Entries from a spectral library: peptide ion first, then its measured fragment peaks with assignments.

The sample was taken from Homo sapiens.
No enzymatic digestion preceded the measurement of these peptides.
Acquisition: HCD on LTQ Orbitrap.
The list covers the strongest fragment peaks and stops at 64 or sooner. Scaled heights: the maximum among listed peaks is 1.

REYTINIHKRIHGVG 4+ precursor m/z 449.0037
903.523;0.18 [y8] | 777.386;0.12 [b6] | 766.465;0.21 [y7] | 698.348;0.18
663.344;0.12 [b5] | 638.370;0.12 [y6] | 622.371;0.17 [y11++] | 565.829;0.65 [y10++]
557.315;0.18 [y10-NH3++] | 550.260;1.00 [b4] | 540.300;0.34 [b13+++] | 534.626;0.09
532.249;0.34 [b4-H2O] | 531.302;0.10 | 530.969;0.08 | 528.313;0.12
522.264;0.21 [a4] | 514.315;0.21 | 508.807;0.15 [y9++] | 506.234;0.22
478.779;0.14 | 467.837;0.07 | 458.233;0.11 | 452.265;0.39 [y8++]
433.083;0.24 | 431.333;0.13 | 431.085;0.10 | 426.799;0.08
421.217;0.18 [a3] | 417.585;0.11 | 414.749;0.10 | 408.787;0.11
408.578;0.15 | 400.752;0.11 | 399.739;0.08 | 373.811;0.18
372.813;0.15 | 369.187;0.08 [y4] | 365.216;0.08 | 363.022;0.88
361.024;0.59 | 360.026;0.07 | 355.800;0.84 | 354.803;0.51
352.796;0.11 | 349.731;0.11 | 349.677;0.15 | 345.011;0.14
343.013;0.09 | 337.788;0.20 | 336.802;0.23 | 335.806;0.14
318.791;0.34 | 317.794;0.12 | 286.150;0.32 [b2] | 228.133;0.07
201.123;0.08 | 200.139;0.18 | 187.143;0.07 | 173.128;0.23
136.075;0.29 [immonium Y] | 129.102;0.41 | 120.080;0.10 | 110.071;0.30 [immonium H]
Probability correct: 99%

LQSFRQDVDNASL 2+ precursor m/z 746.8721
1274.612;0.44 [b11] | 1273.633;0.19 | 1251.592;0.56 [y11] | 1246.616;0.32 [a11]
1203.568;0.43 [b10] | 1102.483;0.13 | 1089.526;0.86 [b9] | 1033.464;0.36
974.502;0.38 [b8] | 962.425;0.40 | 961.489;0.14 | 912.964;0.17
875.433;0.56 [b7] | 848.937;0.13 | 848.386;0.26 | 838.418;0.13
760.406;0.13 [b6] | 740.771;0.20 | 740.688;0.23 | 740.579;0.22
739.717;0.14 | 739.079;0.19 | 738.981;0.16 | 738.782;0.14
738.673;0.20 | 737.176;0.12 | 735.377;0.22 | 701.277;0.69
700.291;1.00 | 672.812;0.14 [b12-NH3++] | 637.807;0.43 [b11++] | 632.347;0.21 [b5]
615.297;0.12 | 602.288;0.31 [b10++] | 581.266;0.12 | 545.266;0.25 [b9++]
530.967;0.15 | 526.285;0.16 | 427.217;0.43 | 399.222;0.13
329.181;0.13 [b3] | 314.133;0.35 | 301.113;0.19 [DNA internal] | 296.123;0.16
245.112;0.16 | 242.149;0.56 [b2] | 230.076;0.23 | 225.122;0.24 [b2-NH3]
219.133;0.65 [y2] | 201.123;0.20 [y2-H2O] | 187.107;0.53 | 186.086;0.15
185.091;0.18 | 173.128;0.24 | 159.076;0.19 | 157.097;0.12
143.117;0.16 | 136.075;0.67 | 132.101;0.17 [y1] | 131.117;0.35
129.102;0.60 | 120.080;0.34 [immonium F] | 115.086;0.16 | 110.071;0.20
Probability correct: 99%

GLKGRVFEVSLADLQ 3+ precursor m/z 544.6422
1372.751;0.17 [b13] | 1074.543;0.09 | 1073.607;0.11 [b10] | 1055.593;0.08 [b10-H2O]
986.574;0.18 [b9] | 972.462;0.16 | 887.507;0.12 [b8] | 859.378;0.08
790.359;0.20 | 758.464;0.05 [b7] | 729.420;0.05 | 719.323;0.08
686.880;0.70 [b13++] | 677.275;0.11 | 629.368;0.13 [b12++] | 606.239;0.05
601.829;0.06 | 593.848;0.26 [b11++] | 584.846;0.13 [b11-H2O++] | 579.851;0.14
537.307;0.30 [b10++] | 535.770;0.05 | 529.296;0.28 | 528.301;0.17 [b10-H2O++]
517.048;0.17 | 511.286;0.06 | 502.250;0.17 | 501.750;0.07
501.053;0.31 | 500.060;0.08 | 499.038;0.08 | 493.790;0.13 [b9++]
479.793;0.09 | 477.197;0.06 | 464.168;0.08 | 444.256;0.05 [b8++]
414.233;0.32 | 387.185;0.11 [SLAD internal] | 378.279;0.07 | 346.057;0.08
320.138;0.06 | 313.186;0.20 | 300.154;0.09 [LAD internal] | 284.122;0.10
265.151;0.21 | 260.159;0.12 [y2] | 229.117;0.07 [EV internal] | 227.102;0.07
219.148;0.06 | 201.123;0.23 [SL internal] | 187.107;0.06 [VS internal] | 185.128;0.10 [LA internal]
184.072;0.08 | 183.112;0.07 [SL-H2O internal] | 173.128;0.13 [SL-CO internal] | 173.116;0.08
147.076;1.00 [y1] | 143.117;0.11 [a2] | 136.075;0.08 | 133.085;0.12
130.049;0.65 [y1-NH3] | 129.102;0.28 | 120.080;0.22 [immonium F] | 116.070;0.12
Probability correct: 99%